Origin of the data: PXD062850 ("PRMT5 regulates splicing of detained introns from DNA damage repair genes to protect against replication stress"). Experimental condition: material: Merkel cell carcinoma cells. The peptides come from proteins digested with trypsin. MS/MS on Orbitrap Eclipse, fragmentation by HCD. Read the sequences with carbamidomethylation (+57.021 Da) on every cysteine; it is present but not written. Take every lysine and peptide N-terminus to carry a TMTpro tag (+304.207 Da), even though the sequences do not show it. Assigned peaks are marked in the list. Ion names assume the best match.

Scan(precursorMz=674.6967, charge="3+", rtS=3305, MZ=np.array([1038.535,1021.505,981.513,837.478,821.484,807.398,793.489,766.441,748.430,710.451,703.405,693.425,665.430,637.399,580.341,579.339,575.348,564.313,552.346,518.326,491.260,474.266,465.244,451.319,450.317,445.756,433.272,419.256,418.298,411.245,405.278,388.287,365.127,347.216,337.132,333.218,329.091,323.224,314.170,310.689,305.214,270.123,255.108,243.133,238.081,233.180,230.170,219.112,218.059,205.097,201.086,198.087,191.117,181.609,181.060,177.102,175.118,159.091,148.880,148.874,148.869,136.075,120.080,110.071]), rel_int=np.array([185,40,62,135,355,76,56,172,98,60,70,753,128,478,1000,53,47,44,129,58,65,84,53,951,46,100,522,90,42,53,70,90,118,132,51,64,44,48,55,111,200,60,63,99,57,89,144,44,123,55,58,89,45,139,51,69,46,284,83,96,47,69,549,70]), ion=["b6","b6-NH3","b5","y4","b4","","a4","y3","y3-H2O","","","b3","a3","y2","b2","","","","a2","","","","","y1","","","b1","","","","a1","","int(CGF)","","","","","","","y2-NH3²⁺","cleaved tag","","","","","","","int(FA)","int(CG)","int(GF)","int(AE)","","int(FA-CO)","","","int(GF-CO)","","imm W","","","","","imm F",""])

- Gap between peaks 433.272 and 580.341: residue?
  It works out to 147.069, which fits phenylalanine (F) (residue mass 147.068).

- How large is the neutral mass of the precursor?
  By the relation M = (m/z − 1.00728) × 3, M is 2021.068 Da.

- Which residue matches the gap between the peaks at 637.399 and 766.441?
  The match is glutamate (E): gap 129.042, residue mass 129.043.

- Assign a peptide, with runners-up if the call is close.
  #1 QFIQCGFAEWK (99%)